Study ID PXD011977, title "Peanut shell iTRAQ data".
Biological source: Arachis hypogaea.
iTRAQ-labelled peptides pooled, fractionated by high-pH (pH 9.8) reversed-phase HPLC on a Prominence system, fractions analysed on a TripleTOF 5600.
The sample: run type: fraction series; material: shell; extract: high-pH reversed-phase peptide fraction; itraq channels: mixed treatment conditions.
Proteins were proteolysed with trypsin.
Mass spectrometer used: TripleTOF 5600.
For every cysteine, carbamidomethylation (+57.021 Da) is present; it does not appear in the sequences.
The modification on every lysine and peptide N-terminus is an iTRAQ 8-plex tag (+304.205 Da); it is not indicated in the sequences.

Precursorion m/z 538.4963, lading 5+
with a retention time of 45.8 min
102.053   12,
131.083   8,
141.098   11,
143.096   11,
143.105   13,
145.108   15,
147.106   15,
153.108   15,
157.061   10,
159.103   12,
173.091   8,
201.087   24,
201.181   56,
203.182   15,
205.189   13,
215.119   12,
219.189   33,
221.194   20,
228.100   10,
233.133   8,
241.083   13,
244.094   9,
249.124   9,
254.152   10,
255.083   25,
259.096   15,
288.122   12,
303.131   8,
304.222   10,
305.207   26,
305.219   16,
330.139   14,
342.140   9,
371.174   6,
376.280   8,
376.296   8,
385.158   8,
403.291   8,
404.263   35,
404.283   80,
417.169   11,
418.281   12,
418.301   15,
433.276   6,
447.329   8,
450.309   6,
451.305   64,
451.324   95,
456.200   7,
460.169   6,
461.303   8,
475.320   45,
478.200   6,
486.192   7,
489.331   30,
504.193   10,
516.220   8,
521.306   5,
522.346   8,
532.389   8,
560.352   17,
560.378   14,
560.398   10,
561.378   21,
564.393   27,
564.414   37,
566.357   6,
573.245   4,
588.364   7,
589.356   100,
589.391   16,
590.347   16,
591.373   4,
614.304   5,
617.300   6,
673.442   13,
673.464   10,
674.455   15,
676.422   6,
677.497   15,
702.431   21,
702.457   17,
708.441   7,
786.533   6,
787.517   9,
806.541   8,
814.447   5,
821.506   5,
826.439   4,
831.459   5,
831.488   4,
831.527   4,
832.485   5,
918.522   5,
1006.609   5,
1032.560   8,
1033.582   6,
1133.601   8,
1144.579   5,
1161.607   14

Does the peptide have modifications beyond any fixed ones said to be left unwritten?
None.

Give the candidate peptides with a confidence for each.
VANIESGGEFTVSSAEEIIK
How sure: 0.99
Also possible: none in contention

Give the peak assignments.
y1 +K 451.324
y2 +I 564.393
y3 +I 677.497
y4 +E 806.541
y6 +AE 1006.609
b1 +V 404.283
b2 +A 475.320
b3 +N 589.356
b4 +I 702.457
b5 +E 831.488
b6 +S 918.522
b8 +GG 1032.560
b9 +E 1161.607
b5-NH3 814.447
b9-NH3 1144.579
a1 376.280
a2 447.329
a4 674.455
int. GGE 244.094
int. SAE 288.122

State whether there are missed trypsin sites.
Zero missed sites.

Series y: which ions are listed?
y1, y2, y3, y4 and y6.

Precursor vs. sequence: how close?
Calc. m/z 538.4969, error -1.0 ppm.